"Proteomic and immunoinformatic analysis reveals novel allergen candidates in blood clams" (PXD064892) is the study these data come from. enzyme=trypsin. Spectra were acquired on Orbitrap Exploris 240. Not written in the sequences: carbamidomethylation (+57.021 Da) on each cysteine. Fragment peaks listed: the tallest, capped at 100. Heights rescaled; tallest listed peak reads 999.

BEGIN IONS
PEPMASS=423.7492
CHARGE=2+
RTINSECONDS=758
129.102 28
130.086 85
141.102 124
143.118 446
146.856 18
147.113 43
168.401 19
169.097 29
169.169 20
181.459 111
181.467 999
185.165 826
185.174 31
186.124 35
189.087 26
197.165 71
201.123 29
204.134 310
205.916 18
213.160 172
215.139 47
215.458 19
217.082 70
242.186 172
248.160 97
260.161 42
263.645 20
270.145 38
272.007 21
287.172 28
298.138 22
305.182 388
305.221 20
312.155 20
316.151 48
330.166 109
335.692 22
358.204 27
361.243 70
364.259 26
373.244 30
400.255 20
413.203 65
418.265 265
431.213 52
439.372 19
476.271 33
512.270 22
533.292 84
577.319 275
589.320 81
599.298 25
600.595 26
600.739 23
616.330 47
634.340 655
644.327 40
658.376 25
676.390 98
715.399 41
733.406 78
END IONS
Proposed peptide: LVTDITGK (confidence 0.99)
Modified residues: none | Molecular formula: C37H67N9O13 | Calculated mass: 845.4858 Da | Error: -2.3 ppm | Intensity explained: 53% | Cleavages seen: 7 of 7 | Observed mass: 845.484 Da
Labelled peaks:
ion	m/z
y1-H2O	129.102
y1-NH3	130.086
y1	147.113
a2	185.165
y2-H2O	186.124
internal TD-CO	189.087
y4-NH3(2+)	201.123
y2	204.134
b2	213.160
internal IT	215.139
internal TD	217.082
y3-H2O	287.172
internal VTD-H2O	298.138
y3	305.182
internal TDI-H2O	312.155
internal VTD	316.151
internal TDI	330.166
y7-H2O(2+)	358.204
y4-H2O	400.255
y4	418.265
internal TDIT	431.213
y5	533.292
y6-H2O	616.330
y6	634.340
y7-H2O	715.399
y7	733.406